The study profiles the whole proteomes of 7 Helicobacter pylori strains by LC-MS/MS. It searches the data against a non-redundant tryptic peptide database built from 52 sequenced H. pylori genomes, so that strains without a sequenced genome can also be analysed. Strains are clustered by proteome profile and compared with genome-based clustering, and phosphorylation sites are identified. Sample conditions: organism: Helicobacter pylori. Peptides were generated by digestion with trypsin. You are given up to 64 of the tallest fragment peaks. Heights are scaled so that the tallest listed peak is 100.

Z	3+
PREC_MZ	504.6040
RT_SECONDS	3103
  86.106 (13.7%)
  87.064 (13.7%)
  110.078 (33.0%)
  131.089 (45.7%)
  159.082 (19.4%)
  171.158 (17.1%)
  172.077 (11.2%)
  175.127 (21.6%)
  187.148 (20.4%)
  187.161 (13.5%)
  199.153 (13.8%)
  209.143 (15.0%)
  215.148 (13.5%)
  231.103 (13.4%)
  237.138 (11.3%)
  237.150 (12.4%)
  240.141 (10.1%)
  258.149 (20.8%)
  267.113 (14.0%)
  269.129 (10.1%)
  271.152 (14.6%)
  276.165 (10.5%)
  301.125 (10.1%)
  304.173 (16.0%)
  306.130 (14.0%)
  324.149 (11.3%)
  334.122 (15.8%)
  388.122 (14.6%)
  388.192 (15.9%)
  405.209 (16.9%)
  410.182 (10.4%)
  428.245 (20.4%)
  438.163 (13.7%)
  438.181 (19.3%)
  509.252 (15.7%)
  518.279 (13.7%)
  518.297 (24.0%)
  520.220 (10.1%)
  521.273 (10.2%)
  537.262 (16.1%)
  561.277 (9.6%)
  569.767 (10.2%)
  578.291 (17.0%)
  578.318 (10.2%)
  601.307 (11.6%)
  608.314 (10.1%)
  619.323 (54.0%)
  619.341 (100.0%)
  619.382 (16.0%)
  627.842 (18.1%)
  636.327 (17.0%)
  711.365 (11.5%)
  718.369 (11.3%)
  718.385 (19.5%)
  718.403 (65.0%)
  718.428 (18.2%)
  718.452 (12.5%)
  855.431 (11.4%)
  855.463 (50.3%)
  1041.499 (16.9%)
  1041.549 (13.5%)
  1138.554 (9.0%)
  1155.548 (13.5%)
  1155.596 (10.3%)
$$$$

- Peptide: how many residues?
  Number of residues: 14.

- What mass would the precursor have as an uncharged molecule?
  The expression (m/z − 1.00728) × 3 evaluates to 1510.790 Da.

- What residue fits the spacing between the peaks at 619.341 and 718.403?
  That is a gap of 99.062, so it matches valine (V) (residue mass 99.068).

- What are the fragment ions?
  258.15  b3
388.19  y3-NH3
405.21  y3
428.25  y7++
518.30  y4
521.27  y9++
569.77  y10-NH3++
578.29  y10++
619.32  y11-NH3++
619.34  y5
718.40  y6
855.46  y7
1041.55  y9
1138.55  y10-NH3
1155.60  y10

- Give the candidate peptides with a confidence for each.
  SAVVNGEHVTITER
Match probability: 99%

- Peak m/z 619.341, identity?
  At m/z 619.341: y5, corresponding to the last 5 residues (TITER), charge 1+.

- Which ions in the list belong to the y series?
  y3, y4, y5, y6, y7, y9 and y10.

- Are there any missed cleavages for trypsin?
  No missed sites.